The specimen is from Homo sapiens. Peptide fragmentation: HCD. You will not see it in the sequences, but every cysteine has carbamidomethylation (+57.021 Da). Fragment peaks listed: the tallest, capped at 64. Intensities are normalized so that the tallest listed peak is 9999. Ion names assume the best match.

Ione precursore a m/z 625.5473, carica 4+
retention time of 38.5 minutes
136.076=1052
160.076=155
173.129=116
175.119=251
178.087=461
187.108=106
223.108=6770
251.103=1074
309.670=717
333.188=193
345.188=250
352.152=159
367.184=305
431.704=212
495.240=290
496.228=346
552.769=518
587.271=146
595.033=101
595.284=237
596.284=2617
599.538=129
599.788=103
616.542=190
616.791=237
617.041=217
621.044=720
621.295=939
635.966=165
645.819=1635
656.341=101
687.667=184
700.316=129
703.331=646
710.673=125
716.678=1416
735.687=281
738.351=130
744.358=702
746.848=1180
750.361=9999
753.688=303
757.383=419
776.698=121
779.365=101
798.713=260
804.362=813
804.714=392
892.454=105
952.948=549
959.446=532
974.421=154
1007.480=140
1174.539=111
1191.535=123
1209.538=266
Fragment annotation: 750.36 [y20^3+], 223.11 [a2], 596.28 [y10^2+], 645.82 [y11^2+], 716.68 [y19^3+], 746.85 [y13^2+], 251.10 [b2], 136.08 [immonium Y], 621.30 [parent-17^4+], 804.36 [y14^2+], 621.04 [parent-18^4+], 309.67 [y5^2+], 703.33 [y12^2+], 952.95 [y17^2+], 552.77 [y9^2+], 804.71 [y21^3+], 496.23 [y8^2+], 367.18 [y6^2+], 495.24 [b9-18^2+], 1209.54 [b11], 175.12 [y1], 345.19 [internal TSR], 595.28 [b5], 431.70 [y7^2+], 333.19 [y3], 687.67 [y18^3+], 352.15 [b3], 974.42 [y8-17], 1007.48 [b9], 1191.54 [b11-18], 1174.54 [y10-17], 187.11 [internal VS], 892.45 [b8], 779.37 [b7]
Likeliest peptide: SYTSRPSLDSDVSLEEDRESAR
How sure: near certain, 99%
Modified residues: none
Formula: C101H163N31O43
Calculated monoisotopic mass: 2498.1521 Da
Intensity explained: 87%
Cleavages seen: 18 of 21
Species: Homo sapiens
Neutral mass: 2498.160 Da